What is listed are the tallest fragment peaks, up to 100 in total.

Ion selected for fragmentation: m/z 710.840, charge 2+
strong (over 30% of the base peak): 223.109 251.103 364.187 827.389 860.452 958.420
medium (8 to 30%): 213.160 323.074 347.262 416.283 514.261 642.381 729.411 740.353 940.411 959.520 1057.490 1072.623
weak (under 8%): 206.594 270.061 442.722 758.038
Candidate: SYIVMSPES[+79.9663]PVK[+4.0251] (0.99)
Calculated mass: 1419.6659 Da | Explained intensity: 94% | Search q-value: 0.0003 | Protein match: Zinc finger and BTB domain-containing protein 44 (ZBTB44, Q8NCP5) | Protein's organism: Homo sapiens | Observed mass: 1419.665 Da
Peak identities: 213.160 = internal-IV; 223.109 = a_2; 251.103 = b_2; 347.262 = y_3; 364.187 = b_3; 416.283 = y_4-H3PO4; 514.261 = y_4; 642.381 = y_6-H3PO4; 729.411 = y_7-H3PO4; 740.353 = y_6; 827.389 = y_7; 860.452 = y_8-H3PO4; 940.411 = y_8-H2O; 958.420 = y_8; 959.520 = y_9-H3PO4; 1057.490 = y_9; 1072.623 = y_10-H3PO4

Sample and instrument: Derived from Homo sapiens. Protease used: trypsin. The experiment used Q Exactive HF-X as its mass spectrometer. Fragment m/z values are singly charged equivalents where a charge could be assigned, and as recorded otherwise.